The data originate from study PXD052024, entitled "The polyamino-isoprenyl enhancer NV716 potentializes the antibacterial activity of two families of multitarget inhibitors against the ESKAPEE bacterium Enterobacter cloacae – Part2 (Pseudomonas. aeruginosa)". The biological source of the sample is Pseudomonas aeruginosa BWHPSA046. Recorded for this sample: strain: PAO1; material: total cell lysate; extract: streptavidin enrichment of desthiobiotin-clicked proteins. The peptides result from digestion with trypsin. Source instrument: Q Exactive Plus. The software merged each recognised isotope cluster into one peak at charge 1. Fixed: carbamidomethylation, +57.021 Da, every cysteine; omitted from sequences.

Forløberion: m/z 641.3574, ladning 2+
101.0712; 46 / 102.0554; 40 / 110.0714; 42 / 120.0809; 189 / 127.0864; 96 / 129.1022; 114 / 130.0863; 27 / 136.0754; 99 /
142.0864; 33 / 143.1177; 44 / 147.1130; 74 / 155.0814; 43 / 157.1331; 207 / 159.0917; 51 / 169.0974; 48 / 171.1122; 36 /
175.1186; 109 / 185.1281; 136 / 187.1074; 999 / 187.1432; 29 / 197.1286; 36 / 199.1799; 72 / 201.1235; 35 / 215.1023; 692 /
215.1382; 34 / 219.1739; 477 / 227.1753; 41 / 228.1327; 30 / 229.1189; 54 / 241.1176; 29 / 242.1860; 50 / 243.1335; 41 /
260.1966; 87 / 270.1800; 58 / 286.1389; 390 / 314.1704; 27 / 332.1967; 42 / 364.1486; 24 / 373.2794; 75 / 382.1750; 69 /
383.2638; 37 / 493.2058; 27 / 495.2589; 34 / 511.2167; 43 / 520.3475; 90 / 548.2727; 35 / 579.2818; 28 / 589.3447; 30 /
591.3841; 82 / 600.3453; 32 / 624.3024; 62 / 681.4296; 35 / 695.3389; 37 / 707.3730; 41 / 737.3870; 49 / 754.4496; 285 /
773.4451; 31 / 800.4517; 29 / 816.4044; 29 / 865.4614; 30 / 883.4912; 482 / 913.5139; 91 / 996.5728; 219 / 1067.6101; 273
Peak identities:
mz,ion
147.11,y1
260.20,y2
373.28,y3
520.35,y4
591.38,y5
754.45,y6
883.49,y7
996.57,y8
1067.61,y9
215.10,b2
286.14,b3
129.10,y1-18
130.09,y1-17
242.19,y2-18
187.11,a2
143.12,int VA-28
157.13,int AL-28
171.11,int VA
185.13,int AL
199.18,int LL-28
215.14,int LE-28
227.18,int LL
243.13,int LE
314.17,int ALE
332.20,int AFL
364.15,int EYA
382.18,int YAF
495.26,int YAFL
511.22,int EYAF
102.06,immonium E
120.08,immonium F
136.08,immonium Y
Candidates, best first:
#1 DVALEYAFLLK (prob. 99%)
Modified residues: none | Formula: C62H96N12O17 | Calculated monoisotopic mass: 1280.7016 Da | Mass error: -1.1 ppm | Bonds covered: 9 of 10 | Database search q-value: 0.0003 | Neutral mass: 1280.700 Da | Residues whose order the peaks leave open: D1-V2